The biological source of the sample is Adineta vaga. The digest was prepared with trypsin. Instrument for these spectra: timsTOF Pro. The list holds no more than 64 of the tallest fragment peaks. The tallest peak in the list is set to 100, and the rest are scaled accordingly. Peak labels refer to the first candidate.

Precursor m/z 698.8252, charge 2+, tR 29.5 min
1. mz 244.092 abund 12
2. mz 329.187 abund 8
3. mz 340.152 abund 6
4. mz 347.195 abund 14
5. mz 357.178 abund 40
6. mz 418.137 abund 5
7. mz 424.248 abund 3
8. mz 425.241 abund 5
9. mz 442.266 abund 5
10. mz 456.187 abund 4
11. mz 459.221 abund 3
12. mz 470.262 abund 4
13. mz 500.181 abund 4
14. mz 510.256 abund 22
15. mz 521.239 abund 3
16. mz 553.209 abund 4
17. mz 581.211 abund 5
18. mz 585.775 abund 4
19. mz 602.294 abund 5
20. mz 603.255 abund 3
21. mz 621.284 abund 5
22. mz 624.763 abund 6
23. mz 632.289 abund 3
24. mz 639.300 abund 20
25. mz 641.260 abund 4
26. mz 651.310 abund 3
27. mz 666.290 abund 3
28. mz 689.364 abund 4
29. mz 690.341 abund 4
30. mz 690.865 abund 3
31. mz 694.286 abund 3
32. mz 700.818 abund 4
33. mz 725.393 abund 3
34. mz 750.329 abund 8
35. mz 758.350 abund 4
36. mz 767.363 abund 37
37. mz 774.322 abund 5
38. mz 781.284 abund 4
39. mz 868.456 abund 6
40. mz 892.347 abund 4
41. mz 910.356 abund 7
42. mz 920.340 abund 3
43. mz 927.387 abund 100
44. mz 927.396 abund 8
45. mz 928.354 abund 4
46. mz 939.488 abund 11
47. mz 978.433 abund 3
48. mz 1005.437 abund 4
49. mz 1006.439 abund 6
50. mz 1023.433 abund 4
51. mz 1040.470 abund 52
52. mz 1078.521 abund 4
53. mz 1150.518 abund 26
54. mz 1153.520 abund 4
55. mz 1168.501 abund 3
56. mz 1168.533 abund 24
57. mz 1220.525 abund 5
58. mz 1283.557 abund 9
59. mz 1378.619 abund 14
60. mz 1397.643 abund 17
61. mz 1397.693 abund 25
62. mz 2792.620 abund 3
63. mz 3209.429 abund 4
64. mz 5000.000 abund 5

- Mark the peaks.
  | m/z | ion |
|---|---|
| 927.387 | y7 |
| 1040.470 | y8 |
| 357.178 | b3 |
| 767.363 | y6 |
| 510.256 | y4 |
| 639.300 | y5 |
| 347.195 | y3 |
| 244.092 | int NE |
| 1283.557 | y10 |
| 329.187 | a3 |
| 750.329 | y6-17 |
| 910.356 | y7-17 |
| 340.152 | b3-17 |
| 621.284 | y5-18 |
| 418.137 | int C[+57.0215]QE |
| 442.266 | a4 |
| 470.262 | b4 |
| 758.350 | b6 |

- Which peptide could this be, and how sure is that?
  * LNEIC[+57.0215]QEYAEK (high)

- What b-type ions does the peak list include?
  b3, b4 and b6.

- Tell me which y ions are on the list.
  y3, y4, y5, y6, y7, y8 and y10.